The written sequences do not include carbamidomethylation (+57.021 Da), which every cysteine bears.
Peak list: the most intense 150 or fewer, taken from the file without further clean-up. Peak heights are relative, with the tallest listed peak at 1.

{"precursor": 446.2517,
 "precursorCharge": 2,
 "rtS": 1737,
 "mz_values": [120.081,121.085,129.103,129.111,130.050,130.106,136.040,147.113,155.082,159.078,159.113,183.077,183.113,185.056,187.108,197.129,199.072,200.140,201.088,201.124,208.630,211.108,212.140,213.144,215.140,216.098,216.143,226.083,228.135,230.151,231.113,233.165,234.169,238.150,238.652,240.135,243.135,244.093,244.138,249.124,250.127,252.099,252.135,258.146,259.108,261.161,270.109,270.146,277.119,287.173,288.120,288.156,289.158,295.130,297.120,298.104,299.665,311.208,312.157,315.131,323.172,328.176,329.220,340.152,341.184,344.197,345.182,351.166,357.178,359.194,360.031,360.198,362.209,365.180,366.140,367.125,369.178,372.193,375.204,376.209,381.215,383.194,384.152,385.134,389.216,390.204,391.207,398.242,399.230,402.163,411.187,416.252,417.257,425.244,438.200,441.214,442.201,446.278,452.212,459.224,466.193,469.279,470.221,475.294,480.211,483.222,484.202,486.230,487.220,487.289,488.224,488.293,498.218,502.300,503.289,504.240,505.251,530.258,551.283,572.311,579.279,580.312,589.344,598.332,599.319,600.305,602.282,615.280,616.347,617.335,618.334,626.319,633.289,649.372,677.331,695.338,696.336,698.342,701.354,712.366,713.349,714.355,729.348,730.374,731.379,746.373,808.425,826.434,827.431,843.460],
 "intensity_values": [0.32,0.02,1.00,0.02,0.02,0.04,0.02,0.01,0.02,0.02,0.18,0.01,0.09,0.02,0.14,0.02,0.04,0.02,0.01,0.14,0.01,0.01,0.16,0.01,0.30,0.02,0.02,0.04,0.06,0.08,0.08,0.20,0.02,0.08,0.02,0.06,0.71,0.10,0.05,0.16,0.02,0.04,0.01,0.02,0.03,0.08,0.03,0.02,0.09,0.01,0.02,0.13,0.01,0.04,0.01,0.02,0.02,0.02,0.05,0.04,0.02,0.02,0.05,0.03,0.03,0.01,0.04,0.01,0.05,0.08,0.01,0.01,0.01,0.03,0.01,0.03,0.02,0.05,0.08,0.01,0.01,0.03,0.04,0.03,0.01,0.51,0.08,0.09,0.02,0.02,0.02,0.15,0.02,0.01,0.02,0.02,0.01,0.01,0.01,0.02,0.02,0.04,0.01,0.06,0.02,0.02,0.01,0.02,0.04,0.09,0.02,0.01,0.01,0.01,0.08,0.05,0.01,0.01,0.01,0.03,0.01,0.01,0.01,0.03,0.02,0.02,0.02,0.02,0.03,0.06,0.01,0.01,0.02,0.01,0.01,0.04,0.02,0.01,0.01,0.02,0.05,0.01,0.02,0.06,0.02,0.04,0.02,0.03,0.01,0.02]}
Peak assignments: none
Possible peptides: no confident match
Neutral mass: 890.489 Da

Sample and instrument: Digestion of the proteins employed trypsin. For these measurements the instrument was Orbitrap Fusion Lumos and fragmentation was done by HCD.